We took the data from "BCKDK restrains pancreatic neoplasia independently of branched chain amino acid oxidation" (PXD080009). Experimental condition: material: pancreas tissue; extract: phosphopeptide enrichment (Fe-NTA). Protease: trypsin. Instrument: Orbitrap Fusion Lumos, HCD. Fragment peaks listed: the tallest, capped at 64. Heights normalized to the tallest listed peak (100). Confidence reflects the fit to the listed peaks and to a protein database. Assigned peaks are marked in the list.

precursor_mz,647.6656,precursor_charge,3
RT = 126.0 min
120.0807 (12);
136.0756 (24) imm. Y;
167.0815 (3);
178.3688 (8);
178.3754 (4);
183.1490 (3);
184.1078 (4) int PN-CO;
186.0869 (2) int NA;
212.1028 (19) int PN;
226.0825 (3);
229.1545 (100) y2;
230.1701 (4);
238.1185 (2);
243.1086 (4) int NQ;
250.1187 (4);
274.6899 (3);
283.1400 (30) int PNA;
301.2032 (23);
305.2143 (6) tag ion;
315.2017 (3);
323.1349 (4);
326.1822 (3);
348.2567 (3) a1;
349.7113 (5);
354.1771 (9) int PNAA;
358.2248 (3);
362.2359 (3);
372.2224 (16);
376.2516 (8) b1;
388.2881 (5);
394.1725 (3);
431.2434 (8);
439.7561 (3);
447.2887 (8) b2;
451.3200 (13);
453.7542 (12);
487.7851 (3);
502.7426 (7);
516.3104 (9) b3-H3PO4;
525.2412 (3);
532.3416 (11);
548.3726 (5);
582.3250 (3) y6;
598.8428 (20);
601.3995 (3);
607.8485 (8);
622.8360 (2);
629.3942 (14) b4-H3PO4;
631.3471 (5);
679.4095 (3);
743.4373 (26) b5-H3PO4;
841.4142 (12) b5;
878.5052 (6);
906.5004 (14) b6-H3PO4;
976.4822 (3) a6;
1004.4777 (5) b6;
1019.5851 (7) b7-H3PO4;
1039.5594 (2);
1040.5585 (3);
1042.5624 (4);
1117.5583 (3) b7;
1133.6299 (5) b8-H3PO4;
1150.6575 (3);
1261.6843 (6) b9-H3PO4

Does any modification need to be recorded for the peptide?
Yes: a TMTpro tag on the N-terminus and phosphorylation on S3.

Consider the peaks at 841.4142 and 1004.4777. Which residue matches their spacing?
The residue matching the gap of 163.0635 is tyrosine (Y), residue mass 163.0633.

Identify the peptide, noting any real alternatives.
[TMTpro]-AAS[Phospho]LNYLNQPNAAPL, 0.99

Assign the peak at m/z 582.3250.
m/z 582.3250 is y6: the last 6 residues (PNAAPL), charge 1+.